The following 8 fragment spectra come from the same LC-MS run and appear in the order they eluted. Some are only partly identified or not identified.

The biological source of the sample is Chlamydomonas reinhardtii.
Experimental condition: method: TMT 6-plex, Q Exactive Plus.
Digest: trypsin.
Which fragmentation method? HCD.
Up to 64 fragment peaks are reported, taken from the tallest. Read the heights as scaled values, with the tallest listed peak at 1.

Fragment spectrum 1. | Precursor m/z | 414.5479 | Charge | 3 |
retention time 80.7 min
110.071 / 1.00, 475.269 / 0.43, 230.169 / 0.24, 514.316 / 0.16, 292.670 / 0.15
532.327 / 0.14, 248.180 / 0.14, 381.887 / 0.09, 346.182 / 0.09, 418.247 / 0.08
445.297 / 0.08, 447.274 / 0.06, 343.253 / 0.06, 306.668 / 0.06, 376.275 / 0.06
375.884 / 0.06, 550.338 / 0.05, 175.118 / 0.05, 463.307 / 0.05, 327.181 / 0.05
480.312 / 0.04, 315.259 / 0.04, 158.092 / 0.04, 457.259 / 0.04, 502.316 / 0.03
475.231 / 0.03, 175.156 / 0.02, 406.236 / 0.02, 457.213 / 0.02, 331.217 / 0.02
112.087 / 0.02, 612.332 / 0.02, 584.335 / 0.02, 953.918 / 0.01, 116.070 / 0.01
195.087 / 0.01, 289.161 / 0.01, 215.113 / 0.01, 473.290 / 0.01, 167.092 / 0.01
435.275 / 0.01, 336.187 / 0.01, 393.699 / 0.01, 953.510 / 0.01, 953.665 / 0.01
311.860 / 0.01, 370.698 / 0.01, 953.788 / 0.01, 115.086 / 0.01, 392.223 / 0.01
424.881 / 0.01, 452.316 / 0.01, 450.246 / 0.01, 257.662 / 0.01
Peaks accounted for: 376.275 -> y1+ +K(tmt); 463.307 -> y2+ +S; 331.217 -> b1+ +(tmt)-T; 418.247 -> b2+ +S; 475.269 -> b3+ +G; 612.332 -> b4+ +H; 306.668 -> b4++; 445.297 -> y2-H2O+; 532.327 -> y3-H3PO4+; 457.259 -> b3-H2O+; 447.274 -> a3+; 584.335 -> a4+; 381.887 -> parent-H3PO4+++; 167.092 -> internal GH-CO; 195.087 -> internal GH; 110.071 -> imm H; 230.169 -> tag ion
Interpretation: (tmt)-TSGHS(ph)SK(tmt) (confidence 0.85); alternatively (tmt)-TSGHSS(ph)K(tmt) (confidence 0.15)
The peaks do not settle the modification site.
Mods: a TMT 6/10/11-plex tag on the N-terminus, phosphorylation on S5 and a TMT 6/10/11-plex tag on K7
Theoretical neutral mass: 1240.6219 Da
Precursor mass error: +0.0 ppm
Matched intensity: 65%
Bonds covered: 6 of 6

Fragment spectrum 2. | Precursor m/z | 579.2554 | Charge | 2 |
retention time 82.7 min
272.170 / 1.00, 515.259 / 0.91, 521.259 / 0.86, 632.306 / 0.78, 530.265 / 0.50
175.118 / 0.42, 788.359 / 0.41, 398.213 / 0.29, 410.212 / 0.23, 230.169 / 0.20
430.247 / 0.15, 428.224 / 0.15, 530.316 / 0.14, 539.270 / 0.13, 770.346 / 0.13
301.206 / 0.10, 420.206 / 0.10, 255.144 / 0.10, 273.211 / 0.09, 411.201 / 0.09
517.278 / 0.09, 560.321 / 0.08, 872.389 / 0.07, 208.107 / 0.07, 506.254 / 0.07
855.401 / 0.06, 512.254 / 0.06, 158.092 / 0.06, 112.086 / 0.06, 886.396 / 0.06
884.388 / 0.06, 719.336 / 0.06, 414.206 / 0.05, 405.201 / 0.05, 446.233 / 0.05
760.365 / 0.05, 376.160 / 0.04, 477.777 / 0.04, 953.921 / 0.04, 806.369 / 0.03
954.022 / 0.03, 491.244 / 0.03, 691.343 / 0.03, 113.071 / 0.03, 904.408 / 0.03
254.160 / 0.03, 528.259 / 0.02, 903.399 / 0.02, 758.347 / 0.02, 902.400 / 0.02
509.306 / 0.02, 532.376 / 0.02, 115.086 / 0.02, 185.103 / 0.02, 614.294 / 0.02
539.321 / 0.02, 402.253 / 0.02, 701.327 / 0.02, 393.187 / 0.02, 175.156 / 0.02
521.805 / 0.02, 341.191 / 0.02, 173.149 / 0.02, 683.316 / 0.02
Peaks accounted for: 175.118 -> y1+ +R; 272.170 -> y2+ +P; 301.206 -> b1+ +(tmt)-A; 430.247 -> b2+ +E; 517.278 -> b3+ +S; 632.306 -> b4+ +D; 719.336 -> b5+ +S; 158.092 -> y1-NH3+; 254.160 -> y2-H2O+; 255.144 -> y2-NH3+; 341.191 -> y3-H3PO4+; 428.224 -> y4-H3PO4+; 614.294 -> b4-H2O+; 701.327 -> b5-H2O+; 788.359 -> b6-H3PO4+; 273.211 -> a1+; 402.253 -> a2+; 691.343 -> a5+; 530.265 -> parent-H3PO4++; 112.086 -> imm R-NH3; 230.169 -> tag ion
Interpretation: (tmt)-AESDSS(ph)PR (confidence 0.99)
Mods: a TMT 6/10/11-plex tag on the N-terminus and phosphorylation on S6
Theoretical neutral mass: 1156.4964 Da
Precursor mass error: -0.2 ppm
Matched intensity: 51%
Bonds covered: 7 of 7

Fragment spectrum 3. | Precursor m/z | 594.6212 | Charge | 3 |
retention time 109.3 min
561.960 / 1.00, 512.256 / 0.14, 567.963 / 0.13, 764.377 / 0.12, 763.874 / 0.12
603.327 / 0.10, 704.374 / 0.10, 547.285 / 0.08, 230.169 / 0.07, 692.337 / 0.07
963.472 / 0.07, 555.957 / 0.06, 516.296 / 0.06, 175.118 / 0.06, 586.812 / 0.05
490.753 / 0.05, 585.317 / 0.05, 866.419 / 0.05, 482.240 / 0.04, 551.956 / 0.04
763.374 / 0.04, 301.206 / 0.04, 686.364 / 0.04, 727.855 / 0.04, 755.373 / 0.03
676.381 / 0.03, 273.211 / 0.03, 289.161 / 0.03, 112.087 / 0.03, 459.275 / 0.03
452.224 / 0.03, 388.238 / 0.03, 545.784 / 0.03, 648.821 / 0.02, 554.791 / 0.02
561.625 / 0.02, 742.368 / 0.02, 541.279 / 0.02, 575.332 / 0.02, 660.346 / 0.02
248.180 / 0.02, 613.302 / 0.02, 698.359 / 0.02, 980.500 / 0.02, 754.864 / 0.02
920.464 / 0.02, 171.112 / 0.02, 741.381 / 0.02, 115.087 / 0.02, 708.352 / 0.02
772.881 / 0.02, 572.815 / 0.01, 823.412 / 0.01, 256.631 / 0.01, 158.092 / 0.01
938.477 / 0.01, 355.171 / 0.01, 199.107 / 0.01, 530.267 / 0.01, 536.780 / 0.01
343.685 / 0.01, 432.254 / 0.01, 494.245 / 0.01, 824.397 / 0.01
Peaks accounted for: 175.118 -> y1+ +R; 289.161 -> y3+ +GG; 301.206 -> b1+ +(tmt)-A; 388.238 -> b2+ +S; 459.275 -> b3+ +A; 516.296 -> b4+ +G; 603.327 -> b5+ +S; 704.374 -> b6+ +T; 586.812 -> b11++; 158.092 -> y1-NH3+; 512.256 -> y6-H3PO4+; 256.631 -> y6-H3PO4++; 980.500 -> y11-H3PO4+; 490.753 -> y11-H3PO4++; 541.279 -> y12-H3PO4++; 613.302 -> y14-H3PO4++; 648.821 -> y15-H3PO4++; 692.337 -> y16-H3PO4++; 585.317 -> b5-H2O+; 686.364 -> b6-H2O+; 698.359 -> b14-H3PO4++; 273.211 -> a1+; 575.332 -> a5+; 676.381 -> a6+; 561.960 -> parent-H3PO4+++; 171.112 -> internal TP-CO; 199.107 -> internal TP; 112.087 -> imm R-NH3; 230.169 -> tag ion
Interpretation: (tmt)-ASAGSTPTGGRPGS(ph)GGR (confidence 0.98)
Mods: a TMT 6/10/11-plex tag on the N-terminus and phosphorylation on S14
Theoretical neutral mass: 1780.8420 Da
Precursor mass error: -0.1 ppm
Matched intensity: 64%
Bonds covered: 9 of 16

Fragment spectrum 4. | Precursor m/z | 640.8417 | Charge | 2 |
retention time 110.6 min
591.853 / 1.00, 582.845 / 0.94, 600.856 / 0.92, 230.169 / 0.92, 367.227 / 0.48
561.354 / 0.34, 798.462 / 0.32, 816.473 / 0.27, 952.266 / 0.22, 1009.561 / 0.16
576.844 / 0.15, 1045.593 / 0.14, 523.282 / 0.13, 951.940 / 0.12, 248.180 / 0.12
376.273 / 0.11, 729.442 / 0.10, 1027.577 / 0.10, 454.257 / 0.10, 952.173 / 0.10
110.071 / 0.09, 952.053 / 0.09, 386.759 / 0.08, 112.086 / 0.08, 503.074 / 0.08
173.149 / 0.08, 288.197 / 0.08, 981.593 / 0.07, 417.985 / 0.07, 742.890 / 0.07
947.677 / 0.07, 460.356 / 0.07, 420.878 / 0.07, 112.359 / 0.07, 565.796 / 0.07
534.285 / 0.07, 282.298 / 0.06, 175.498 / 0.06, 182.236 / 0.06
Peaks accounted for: 376.273 -> y1+ +K(tmt); 561.354 -> y4+ +GGA; 367.227 -> b1+ +(tmt)-H; 454.257 -> b2+ +S; 729.442 -> y6-H3PO4+; 816.473 -> y7-H3PO4+; 523.282 -> b3-H3PO4+; 591.853 -> parent-H3PO4++; 110.071 -> imm H; 230.169 -> tag ion
Interpretation: (tmt)-HSS(ph)VGGAK(tmt) (confidence 0.98)
Mods: a TMT 6/10/11-plex tag on the N-terminus, phosphorylation on S3 and a TMT 6/10/11-plex tag on K8
Theoretical neutral mass: 1279.6691 Da
Precursor mass error: -0.2 ppm
Matched intensity: 44%
Bonds covered: 4 of 7

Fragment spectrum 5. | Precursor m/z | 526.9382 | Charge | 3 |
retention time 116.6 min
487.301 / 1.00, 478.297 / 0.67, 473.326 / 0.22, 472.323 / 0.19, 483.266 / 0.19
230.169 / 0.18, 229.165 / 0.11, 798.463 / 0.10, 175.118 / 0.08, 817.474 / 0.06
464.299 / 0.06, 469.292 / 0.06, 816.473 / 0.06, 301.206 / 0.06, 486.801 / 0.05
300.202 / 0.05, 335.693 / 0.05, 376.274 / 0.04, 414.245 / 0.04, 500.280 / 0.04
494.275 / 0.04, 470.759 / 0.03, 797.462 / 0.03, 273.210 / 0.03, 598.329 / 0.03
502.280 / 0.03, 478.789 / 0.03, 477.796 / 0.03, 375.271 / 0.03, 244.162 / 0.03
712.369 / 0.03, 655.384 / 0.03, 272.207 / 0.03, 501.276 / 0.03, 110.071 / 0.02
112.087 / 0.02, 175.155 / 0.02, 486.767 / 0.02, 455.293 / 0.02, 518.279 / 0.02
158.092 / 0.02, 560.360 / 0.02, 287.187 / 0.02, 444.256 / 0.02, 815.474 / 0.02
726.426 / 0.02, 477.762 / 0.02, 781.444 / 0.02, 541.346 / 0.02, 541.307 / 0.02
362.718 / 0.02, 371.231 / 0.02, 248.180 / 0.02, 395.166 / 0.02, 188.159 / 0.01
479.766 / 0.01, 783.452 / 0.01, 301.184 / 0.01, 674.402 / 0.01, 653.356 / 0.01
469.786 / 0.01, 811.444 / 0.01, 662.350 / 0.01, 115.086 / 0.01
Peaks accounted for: 175.118 -> y1+ +R; 444.256 -> y4+ +PTA; 541.307 -> y5+ +P; 598.329 -> y6+ +G; 712.369 -> y7+ +N; 811.444 -> y8+ +V; 244.162 -> b2++ +(tmt)-TR; 301.184 -> b3++ +N; 158.092 -> y1-NH3+; 335.693 -> b4-H3PO4++; 470.759 -> b7-H3PO4++; 494.275 -> parent-H3PO4+++; 112.087 -> imm R-NH3; 230.169 -> tag ion
Interpretation: (tmt)-TRNS(ph)VNGPPTAR (confidence 0.90)
Mods: a TMT 6/10/11-plex tag on the N-terminus and phosphorylation on S4
Theoretical neutral mass: 1577.7878 Da
Precursor mass error: +3.1 ppm
Matched intensity: 13%
Bonds covered: 8 of 11

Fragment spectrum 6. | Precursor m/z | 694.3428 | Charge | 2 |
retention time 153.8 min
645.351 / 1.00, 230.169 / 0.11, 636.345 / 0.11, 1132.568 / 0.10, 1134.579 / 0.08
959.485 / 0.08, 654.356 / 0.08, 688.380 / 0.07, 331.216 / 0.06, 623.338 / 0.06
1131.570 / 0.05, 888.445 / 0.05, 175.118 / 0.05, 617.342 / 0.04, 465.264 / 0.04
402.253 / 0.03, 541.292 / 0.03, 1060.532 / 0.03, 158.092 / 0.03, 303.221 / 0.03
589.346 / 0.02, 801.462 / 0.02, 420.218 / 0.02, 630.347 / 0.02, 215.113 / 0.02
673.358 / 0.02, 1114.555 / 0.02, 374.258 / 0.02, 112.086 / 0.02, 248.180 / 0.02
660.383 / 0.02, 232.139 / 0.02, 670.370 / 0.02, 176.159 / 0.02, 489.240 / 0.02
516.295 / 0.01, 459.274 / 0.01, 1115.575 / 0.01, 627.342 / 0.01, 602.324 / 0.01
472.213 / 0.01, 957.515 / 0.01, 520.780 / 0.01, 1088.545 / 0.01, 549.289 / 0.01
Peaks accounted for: 175.118 -> y1+ +R; 232.139 -> y2+ +G; 420.218 -> y4+ +ST; 331.216 -> b1+ +(tmt)-T; 402.253 -> b2+ +A; 459.274 -> b3+ +G; 516.295 -> b4+ +G; 617.342 -> b5+ +T; 688.380 -> b6+ +A; 801.462 -> b7+ +L; 158.092 -> y1-NH3+; 215.113 -> y2-NH3+; 489.240 -> y5-H3PO4+; 602.324 -> y6-H3PO4+; 673.358 -> y7-H3PO4+; 888.445 -> y10-H3PO4+; 959.485 -> y11-H3PO4+; 670.370 -> b6-H2O+; 957.515 -> b9-H3PO4+; 1115.575 -> b11-H3PO4+; 303.221 -> a1+; 374.258 -> a2+; 589.346 -> a5+; 660.383 -> a6+; 645.351 -> parent-H3PO4++; 112.086 -> imm R-NH3; 230.169 -> tag ion
Interpretation: (tmt)-TAGGTALS(ph)STGR (confidence 0.95)
Mods: a TMT 6/10/11-plex tag on the N-terminus and phosphorylation on S8
Theoretical neutral mass: 1386.6707 Da
Precursor mass error: +0.2 ppm
Matched intensity: 72%
Bonds covered: 10 of 11

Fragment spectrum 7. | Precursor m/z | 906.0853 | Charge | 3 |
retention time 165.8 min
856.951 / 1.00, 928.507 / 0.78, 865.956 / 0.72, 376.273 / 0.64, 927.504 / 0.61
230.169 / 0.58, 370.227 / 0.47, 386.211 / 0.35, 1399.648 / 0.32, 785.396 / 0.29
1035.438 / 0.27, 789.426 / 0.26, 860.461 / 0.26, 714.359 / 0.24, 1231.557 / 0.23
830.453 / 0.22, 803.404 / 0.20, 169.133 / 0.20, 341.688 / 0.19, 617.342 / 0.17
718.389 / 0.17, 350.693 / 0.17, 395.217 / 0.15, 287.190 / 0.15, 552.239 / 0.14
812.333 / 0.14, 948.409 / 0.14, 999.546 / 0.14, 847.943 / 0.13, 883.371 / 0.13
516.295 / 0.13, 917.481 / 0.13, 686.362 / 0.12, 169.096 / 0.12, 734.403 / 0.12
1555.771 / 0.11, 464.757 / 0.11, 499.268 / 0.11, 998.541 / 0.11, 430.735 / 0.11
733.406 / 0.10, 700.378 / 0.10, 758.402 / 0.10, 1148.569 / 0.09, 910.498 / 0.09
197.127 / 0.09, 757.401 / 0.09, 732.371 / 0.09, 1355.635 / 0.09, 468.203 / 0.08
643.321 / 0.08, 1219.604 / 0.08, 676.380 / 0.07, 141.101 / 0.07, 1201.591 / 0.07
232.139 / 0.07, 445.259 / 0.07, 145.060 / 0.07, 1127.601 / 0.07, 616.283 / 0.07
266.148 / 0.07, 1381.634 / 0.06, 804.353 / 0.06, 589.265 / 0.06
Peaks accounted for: 232.139 -> y2+ +GR; 287.190 -> b1+ +(tmt)-G; 445.259 -> b3+ +SA; 516.295 -> b4+ +A; 617.342 -> b5+ +T; 718.389 -> b6+ +T; 789.426 -> b7+ +A; 860.461 -> b8+ +A; 917.481 -> b9+ +G; 1148.569 -> b12+ +SGS; 1219.604 -> b13+ +A; 589.265 -> y7-H3PO4+; 804.353 -> y10-H3PO4+; 948.409 -> y12-H3PO4+; 1035.438 -> y13-H3PO4+; 1231.557 -> y15-H3PO4+; 616.283 -> y15-H3PO4++; 1399.648 -> y17-H3PO4+; 700.378 -> b6-H2O+; 1201.591 -> b13-H2O+; 266.148 -> internal PAP; 230.169 -> tag ion
Interpretation: (tmt)-GSAATTAAGSGSAPAPVSGSGSAS(ph)GSGSGR (confidence 0.50); alternatively (tmt)-GSAATTAAGSGSAPAPVSGSGSASGS(ph)GSGR (confidence 0.25); alternatively (tmt)-GSAATTAAGSGSAPAPVSGSGSASGSGS(ph)GR (confidence 0.20)
The peaks do not settle the modification site.

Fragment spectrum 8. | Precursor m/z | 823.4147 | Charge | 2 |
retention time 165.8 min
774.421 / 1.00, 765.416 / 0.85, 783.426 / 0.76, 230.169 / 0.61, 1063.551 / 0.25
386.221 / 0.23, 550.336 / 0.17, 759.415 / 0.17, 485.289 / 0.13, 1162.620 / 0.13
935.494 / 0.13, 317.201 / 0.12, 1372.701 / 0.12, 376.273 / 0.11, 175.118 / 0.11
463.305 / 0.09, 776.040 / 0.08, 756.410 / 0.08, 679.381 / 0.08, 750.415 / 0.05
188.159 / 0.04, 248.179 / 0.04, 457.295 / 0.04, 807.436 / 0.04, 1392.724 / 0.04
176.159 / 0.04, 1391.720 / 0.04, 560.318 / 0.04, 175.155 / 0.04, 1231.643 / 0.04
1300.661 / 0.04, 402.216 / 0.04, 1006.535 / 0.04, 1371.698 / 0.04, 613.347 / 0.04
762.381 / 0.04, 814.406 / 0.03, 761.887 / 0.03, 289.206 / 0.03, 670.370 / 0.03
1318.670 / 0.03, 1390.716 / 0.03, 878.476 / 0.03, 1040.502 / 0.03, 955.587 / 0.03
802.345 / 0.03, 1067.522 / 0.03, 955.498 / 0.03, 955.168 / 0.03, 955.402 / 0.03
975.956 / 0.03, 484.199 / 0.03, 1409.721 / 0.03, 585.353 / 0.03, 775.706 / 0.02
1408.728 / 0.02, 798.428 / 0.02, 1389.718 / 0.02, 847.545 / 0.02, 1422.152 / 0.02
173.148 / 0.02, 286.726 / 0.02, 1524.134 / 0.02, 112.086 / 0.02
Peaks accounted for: 376.273 -> y1+ +K(tmt); 463.305 -> y2+ +S; 550.336 -> y3+ +S; 679.381 -> y4+ +E; 750.415 -> y5+ +A; 807.436 -> y6+ +G; 878.476 -> y7+ +A; 935.494 -> y8+ +G; 1006.535 -> y9+ +A; 1063.551 -> y10+ +G; 1162.620 -> y11+ +V; 317.201 -> b1+ +(tmt)-S; 484.199 -> b2+ +S(ph); 1231.643 -> y12-H3PO4+; 386.221 -> b2-H3PO4+; 485.289 -> b3-H3PO4+; 613.347 -> b5-H3PO4+; 670.370 -> b6-H3PO4+; 798.428 -> b8-H3PO4+; 289.206 -> a1+; 774.421 -> parent-H3PO4++; 814.406 -> parent-H2O++; 230.169 -> tag ion
Interpretation: (tmt)-SS(ph)VGAGAGAESSK(tmt) (confidence 0.98)
Mods: a TMT 6/10/11-plex tag on the N-terminus, phosphorylation on S2 and a TMT 6/10/11-plex tag on K13
Theoretical neutral mass: 1644.8126 Da
Precursor mass error: +1.4 ppm
Matched intensity: 52%
Bonds covered: 12 of 12